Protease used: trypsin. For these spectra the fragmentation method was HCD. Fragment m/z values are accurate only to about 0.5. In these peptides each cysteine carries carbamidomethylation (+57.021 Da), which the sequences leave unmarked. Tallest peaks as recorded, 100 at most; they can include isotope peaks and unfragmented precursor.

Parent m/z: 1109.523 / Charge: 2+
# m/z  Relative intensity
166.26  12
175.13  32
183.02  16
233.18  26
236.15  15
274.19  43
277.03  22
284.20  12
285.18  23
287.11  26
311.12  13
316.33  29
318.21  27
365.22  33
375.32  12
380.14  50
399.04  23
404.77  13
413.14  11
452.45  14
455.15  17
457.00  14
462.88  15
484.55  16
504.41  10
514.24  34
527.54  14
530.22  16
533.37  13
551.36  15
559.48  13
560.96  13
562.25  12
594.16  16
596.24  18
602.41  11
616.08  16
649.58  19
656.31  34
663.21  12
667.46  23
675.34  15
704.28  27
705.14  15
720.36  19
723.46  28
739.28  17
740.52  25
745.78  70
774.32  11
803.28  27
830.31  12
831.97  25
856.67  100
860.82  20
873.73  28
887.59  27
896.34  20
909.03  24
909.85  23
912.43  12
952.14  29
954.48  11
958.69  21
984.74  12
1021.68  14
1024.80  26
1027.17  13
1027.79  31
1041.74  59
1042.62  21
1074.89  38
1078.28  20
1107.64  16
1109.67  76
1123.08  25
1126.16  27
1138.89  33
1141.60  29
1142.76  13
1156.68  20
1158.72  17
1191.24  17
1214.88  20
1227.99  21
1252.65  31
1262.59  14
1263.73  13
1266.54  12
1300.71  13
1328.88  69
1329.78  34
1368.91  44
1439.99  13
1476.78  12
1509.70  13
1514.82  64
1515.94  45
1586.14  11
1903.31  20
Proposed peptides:
1) SGGNPYGASVTAN(+0.98)GQPLLENDR, probability 98%
Modified residues: deamidation on N13
Formula: C92H144N28O36
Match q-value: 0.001
Order not shown by the fragments: S1-N4, P5-A8, S9-V10, T11-A12, P16-L18, E19-D21
Fragment annotation: 856.67 (y7), 1328.88 (y12), 1514.82 (y14), 1041.74 (y9), 1515.94 (y14+i), 1329.78 (y12+i), 175.13 (y1), 316.33 (b4), 952.14 (y18(2+)), 1042.62 (y9+i), 1156.68 (y10), 559.48 (b6-17), 533.37 (y4), 984.74 (y8)